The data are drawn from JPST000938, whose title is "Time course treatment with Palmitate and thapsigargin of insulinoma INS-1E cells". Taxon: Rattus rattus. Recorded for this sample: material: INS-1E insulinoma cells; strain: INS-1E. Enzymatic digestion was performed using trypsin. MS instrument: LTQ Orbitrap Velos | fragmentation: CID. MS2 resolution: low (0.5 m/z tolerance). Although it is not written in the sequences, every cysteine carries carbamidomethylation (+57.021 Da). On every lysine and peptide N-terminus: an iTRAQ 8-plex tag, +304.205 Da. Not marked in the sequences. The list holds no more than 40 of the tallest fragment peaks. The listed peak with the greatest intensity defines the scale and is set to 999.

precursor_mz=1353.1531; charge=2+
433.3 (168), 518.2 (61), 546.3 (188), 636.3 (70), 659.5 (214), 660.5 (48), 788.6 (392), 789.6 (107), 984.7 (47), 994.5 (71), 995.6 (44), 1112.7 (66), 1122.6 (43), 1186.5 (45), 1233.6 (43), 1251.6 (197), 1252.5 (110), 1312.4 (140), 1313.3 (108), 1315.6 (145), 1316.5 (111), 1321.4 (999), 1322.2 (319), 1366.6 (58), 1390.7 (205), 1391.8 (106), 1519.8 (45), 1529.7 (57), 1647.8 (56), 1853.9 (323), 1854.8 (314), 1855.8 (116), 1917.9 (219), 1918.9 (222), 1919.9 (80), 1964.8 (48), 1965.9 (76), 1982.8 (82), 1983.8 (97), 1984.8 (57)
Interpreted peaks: y6 at 636.3, y11 at 1186.5, y12 at 1315.6, y17 at 1917.9, b1 at 433.3, b2 at 546.3, b3 at 659.5, b4 at 788.6, b6 at 984.7, b7 at 1112.7, b9 at 1390.7, b10 at 1519.8, b11 at 1647.8, a2 at 518.2, b3+i at 660.5, b4+i at 789.6, y12+i at 1316.5, b9+i at 1391.8, y17+i at 1918.9
Leading candidate: QLIEPVQYDEQGM(+15.99)AFSTSEGR, probability 99%
Molecular formula: C109[13C]7H181N30[15N]O41S; Monoisotopic mass: 2704.2957 Da; Mass error: -1.5 ppm; Explained intensity: 43%; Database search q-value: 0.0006; Protein: Small ribosomal subunit protein uS9m (Mrps9, A6INQ7); Location: 249-269; Precursor neutral mass: 2704.292 Da; Order not fixed by the main ion series: P5-V6, Y8-D9, G12-F15, S16-R21